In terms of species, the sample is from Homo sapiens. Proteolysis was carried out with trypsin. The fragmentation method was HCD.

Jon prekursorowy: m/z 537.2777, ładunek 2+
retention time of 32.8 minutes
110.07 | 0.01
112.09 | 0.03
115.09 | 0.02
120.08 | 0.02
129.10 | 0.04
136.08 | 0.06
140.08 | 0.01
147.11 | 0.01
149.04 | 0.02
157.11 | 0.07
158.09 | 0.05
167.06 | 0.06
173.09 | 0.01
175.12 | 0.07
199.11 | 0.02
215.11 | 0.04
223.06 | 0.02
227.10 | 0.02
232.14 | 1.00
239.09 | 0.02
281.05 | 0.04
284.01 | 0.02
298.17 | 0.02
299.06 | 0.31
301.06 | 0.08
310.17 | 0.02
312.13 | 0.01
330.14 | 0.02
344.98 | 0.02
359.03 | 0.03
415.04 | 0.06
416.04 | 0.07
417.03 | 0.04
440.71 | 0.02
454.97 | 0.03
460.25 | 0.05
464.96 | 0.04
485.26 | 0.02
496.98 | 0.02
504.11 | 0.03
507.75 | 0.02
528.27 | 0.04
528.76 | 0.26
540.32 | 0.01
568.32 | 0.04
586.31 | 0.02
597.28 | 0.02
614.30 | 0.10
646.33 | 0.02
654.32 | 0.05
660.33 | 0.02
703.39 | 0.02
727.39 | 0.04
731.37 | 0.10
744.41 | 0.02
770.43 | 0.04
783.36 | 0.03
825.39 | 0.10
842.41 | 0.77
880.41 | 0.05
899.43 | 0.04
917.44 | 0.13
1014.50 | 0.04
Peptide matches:
  RWAAELDGR 99%
PTMs: none
Elemental formula: C46H72N16O14
Theoretical neutral mass: 1072.5414 Da
Error: -0.5 ppm
Intensity explained: 66%
Protein match: PHD finger protein 19 (PHF19, Q5T6S3)
Observed mass: 1072.541 Da
Order not shown by the fragments: none
Explained peaks:
112.09,immonium R-NH3
157.11,y1-H2O
158.09,y1-NH3
175.12,y1
215.11,y2-NH3
232.14,y2
330.14,y3-NH3
460.25,y4
485.26,b4
528.27,precursor-H2O^2+
528.76,precursor-NH3^2+
586.31,a5
597.28,b5-NH3
614.30,b5
660.33,y6
727.39,b6
731.37,y7
825.39,b7-NH3
842.41,b7
899.43,b8
917.44,y8